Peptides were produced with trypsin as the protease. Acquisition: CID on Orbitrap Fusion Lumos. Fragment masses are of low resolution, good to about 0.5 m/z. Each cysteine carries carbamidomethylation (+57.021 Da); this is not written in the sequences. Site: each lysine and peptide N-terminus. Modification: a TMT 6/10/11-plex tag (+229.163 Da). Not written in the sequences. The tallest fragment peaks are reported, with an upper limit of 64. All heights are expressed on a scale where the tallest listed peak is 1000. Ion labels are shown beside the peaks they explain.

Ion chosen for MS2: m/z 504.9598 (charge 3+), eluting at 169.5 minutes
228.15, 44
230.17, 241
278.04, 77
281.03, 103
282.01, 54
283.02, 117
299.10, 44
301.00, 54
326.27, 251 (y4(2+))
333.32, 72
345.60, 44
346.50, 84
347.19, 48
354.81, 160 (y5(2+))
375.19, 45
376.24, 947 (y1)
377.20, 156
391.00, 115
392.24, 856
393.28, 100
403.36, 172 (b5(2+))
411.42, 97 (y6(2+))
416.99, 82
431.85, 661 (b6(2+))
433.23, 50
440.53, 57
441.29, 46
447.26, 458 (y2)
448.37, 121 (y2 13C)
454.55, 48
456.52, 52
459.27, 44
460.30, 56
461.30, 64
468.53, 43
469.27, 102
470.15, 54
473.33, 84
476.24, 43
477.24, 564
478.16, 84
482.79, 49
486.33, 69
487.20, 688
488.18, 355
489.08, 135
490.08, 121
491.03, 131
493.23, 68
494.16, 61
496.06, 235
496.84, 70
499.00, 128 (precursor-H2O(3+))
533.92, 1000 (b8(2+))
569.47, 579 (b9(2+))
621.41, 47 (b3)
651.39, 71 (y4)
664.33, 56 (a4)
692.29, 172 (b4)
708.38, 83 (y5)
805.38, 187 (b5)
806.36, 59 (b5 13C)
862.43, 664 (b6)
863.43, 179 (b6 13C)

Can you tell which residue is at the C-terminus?
K = lysine.

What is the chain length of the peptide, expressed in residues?
Its length is 10 residues.

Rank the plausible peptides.
  M(ox)FPALGFGAK (99%)

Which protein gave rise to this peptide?
Copine-5 (Cpne5, Q8JZW4), residues 378 to 387; it is shared, with other genes numbering 1.

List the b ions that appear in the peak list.
b3, b4, b5, b6, b8 and b9.

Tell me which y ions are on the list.
y1, y2, y4, y5 and y6.

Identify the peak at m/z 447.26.
What appears at m/z 447.26 is y2, namely the last 2 residues (AK), charge 1+.